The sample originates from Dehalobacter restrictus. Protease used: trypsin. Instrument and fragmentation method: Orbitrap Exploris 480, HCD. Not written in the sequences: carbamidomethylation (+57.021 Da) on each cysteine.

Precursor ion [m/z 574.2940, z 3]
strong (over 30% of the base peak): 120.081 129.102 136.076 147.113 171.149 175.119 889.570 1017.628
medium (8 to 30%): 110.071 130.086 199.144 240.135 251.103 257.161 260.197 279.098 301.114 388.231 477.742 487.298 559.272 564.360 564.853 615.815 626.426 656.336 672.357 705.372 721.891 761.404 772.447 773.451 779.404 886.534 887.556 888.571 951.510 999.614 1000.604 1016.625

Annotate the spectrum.
175.119 y1+ +R | 477.742 y7++ | 559.272 y8++ +Y | 615.815 y9++ +L | 672.357 y10++ +L | 721.891 y11++ +V | 779.404 y12++ +D | 279.098 b2+ +YD | 251.103 a2+ | 110.071 immonium H | 136.076 immonium Y

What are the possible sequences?
YDVLLYHEDEIRR
Certainty: 99%

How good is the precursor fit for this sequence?
The theoretical m/z is 574.2933, which gives an error of +1.2 ppm.

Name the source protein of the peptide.
3-isopropylmalate dehydrogenase (leuB, A0A857DKW9), residues 155 to 167.

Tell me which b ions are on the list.
b2.